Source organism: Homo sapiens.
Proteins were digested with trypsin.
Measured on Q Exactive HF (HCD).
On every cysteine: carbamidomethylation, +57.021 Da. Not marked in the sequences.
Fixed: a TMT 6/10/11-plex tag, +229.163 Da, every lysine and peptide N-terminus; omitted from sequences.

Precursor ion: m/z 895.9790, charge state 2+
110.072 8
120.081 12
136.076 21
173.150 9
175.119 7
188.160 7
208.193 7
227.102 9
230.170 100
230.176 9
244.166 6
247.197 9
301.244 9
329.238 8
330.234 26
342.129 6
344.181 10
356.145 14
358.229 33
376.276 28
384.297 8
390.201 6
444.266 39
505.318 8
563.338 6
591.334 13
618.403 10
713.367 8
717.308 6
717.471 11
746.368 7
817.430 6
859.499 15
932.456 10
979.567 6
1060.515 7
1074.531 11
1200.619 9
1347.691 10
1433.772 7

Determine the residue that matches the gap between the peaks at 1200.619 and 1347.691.
That is a gap of 147.072, so it matches phenylalanine (F) (residue mass 147.068).

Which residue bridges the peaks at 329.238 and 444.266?
A difference of 115.028 is observed; it matches aspartate (D), residue mass 115.027.

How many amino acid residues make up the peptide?
14 residues long.

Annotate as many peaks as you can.
175.119,y(1)
859.499,y(8)
1200.619,y(11)
1347.691,y(12)
329.238,b(1)
444.266,b(2)
591.334,b(3)
817.430,b(5)
932.456,b(6)
1060.515,b(7)
301.244,a(1)
563.338,a(3)
342.129,int PQ[+0.9840]D
120.081,imm F
230.170,cleaved tag

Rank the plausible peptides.
VDFPQ[+0.9840]DQLTALTGR (very likely)

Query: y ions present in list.
y1, y8, y11 and y12.

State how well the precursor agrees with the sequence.
Theoretical m/z = 895.9779, thus error = +1.2 ppm.